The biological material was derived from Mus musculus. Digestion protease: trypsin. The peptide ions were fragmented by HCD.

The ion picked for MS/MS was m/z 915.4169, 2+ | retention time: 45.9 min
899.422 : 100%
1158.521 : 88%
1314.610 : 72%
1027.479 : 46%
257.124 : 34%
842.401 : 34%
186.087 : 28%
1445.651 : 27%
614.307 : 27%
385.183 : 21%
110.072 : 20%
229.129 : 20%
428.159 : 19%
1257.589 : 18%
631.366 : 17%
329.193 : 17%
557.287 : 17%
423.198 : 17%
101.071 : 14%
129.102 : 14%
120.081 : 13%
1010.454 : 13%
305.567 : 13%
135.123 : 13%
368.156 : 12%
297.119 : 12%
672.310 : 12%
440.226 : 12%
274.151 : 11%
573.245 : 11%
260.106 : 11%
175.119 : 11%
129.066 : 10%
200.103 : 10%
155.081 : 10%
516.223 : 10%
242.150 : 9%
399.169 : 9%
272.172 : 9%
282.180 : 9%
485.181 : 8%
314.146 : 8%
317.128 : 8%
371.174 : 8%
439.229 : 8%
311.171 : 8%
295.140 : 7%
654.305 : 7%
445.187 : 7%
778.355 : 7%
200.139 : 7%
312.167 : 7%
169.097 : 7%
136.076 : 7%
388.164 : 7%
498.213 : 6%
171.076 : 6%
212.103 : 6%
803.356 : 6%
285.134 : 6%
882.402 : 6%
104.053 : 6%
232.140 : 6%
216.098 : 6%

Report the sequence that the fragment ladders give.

Taking the precursor at m/z 915.4169 with its charge of 2+, we get a neutral mass of 1828.819 Da.

The y series goes from the C-terminus, and its starting value is water plus a proton (19.018):
y1 175.119: +156.101 = R
y2 272.172: +97.053 = P
y3 329.193: +57.021 = G
y5 557.287: +228.094 = possibly D + L/I, or E + V, or M + P, or N + N (order not shown)
y6 614.307: +57.020 = G
y8 842.401: +228.094 = possibly D + L/I, or E + V, or M + P, or N + N (order not shown)
y9 899.422: +57.021 = G
y10 1027.479: +128.057 = Q
y11 1158.521: +131.042 = M
y12 1257.589: +99.068 = V
y13 1314.610: +57.021 = G
y14 1445.651: +131.041 = M
Mass difference, last y ion to MH+: 384.18 = a gap (residues unknown)

b series, reading in from the N-terminus, initial value a proton (1.007):
b(n) 129.066: +128.059 = possibly Q, or A + G (order not shown)
b(n) 186.087: +57.021 = G
b(n) 257.124: +71.037 = A
b(n) 385.183: +128.059 = Q
b(n) 516.223: +131.040 = M
b(n) 573.245: +57.022 = G
b(n) 672.310: +99.065 = V
b(n) 803.356: +131.046 = M

Combined: (128.059 Da)GAQMGVMQG(228.094 Da)G(228.094 Da)GPR. These steps give only the mass of each gap.

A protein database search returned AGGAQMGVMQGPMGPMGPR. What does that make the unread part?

AG accounts for the 128.059 gap (calc. 128.059).
PM accounts for the 228.094 gap (calc. 228.093).
PM accounts for the 228.094 gap (calc. 228.093).
Total: 1828.820 Da calculated, 1828.819 Da from the precursor.

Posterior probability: 0.99
What each peak is: 175.12 (y1 +R), 272.17 (y2 +P), 329.19 (y3 +G), 557.29 (y5 +PM), 614.31 (y6 +G), 842.40 (y8 +PM), 899.42 (y9 +G), 1027.48 (y10 +Q), 1158.52 (y11 +M), 1257.59 (y12 +V), 1314.61 (y13 +G), 1445.65 (y14 +M), 129.07 (b2 +AG), 186.09 (b3 +G), 257.12 (b4 +A), 385.18 (b5 +Q), 516.22 (b6 +M), 573.25 (b7 +G), 672.31 (b8 +V), 803.36 (b9 +M), 312.17 (y3-NH3), 882.40 (y9-NH3), 1010.45 (y10-NH3), 368.16 (b5-NH3), 498.21 (b6-H2O), 654.31 (b8-H2O), 101.07 (a2), 229.13 (a4), 155.08 (GP internal), 200.10 (AQ internal), 260.11 (QM internal), 314.15 (GGAQ internal), 317.13 (QMG internal), 388.16 (GAQM internal), 104.05 (imm M)